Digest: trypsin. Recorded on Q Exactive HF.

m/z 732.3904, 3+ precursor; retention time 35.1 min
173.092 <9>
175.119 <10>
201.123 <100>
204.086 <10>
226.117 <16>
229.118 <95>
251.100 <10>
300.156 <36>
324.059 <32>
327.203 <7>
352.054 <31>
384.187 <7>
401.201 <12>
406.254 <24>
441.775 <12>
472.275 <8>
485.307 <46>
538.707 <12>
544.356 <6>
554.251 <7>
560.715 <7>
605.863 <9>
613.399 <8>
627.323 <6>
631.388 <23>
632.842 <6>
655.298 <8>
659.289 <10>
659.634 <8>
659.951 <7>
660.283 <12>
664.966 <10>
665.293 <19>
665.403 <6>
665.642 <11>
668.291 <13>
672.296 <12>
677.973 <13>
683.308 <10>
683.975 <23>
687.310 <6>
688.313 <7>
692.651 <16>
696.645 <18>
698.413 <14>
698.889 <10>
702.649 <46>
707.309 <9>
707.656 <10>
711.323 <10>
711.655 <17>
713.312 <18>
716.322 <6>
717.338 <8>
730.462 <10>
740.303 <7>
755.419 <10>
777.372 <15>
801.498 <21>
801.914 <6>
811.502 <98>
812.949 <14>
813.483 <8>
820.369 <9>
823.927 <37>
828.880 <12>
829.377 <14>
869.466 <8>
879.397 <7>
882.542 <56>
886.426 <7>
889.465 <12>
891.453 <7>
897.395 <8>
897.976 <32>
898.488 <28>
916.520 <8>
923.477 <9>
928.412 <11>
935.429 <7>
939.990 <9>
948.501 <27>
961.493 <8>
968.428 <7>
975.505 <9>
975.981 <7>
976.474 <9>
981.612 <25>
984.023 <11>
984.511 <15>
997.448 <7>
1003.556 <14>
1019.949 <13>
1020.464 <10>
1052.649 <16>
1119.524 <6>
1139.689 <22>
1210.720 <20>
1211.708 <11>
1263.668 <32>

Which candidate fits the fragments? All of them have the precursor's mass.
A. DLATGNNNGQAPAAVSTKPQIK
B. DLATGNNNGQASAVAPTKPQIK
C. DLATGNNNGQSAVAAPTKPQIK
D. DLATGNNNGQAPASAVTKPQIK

B

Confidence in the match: 0.90
Interpreted peaks: a2 (201.123) | y7 (811.502) | b2 (229.118) | y8 (882.542) | y4 (485.307) | b3 (300.156) | y18++ (897.976) | y19++ (948.501) | y9 (981.612) | y7++ (406.254) | y11 (1139.689) | y12 (1210.720) | internal PQ (226.117) | y10 (1052.649) | y14++ (698.413) | b7-H2O (668.291) | y18-NH3++ (889.465) | b4 (401.201) | y8++ (441.775) | y20++ (984.023) | y15++ (755.419) | y19-NH3++ (939.990) | y12++ (605.863) | internal AT (173.092) | y20-NH3++ (975.505) | y17++ (869.466) | y5 (613.399) | b6-H2O (554.251) | internal PTK (327.203) | internal PTKPQI (665.403)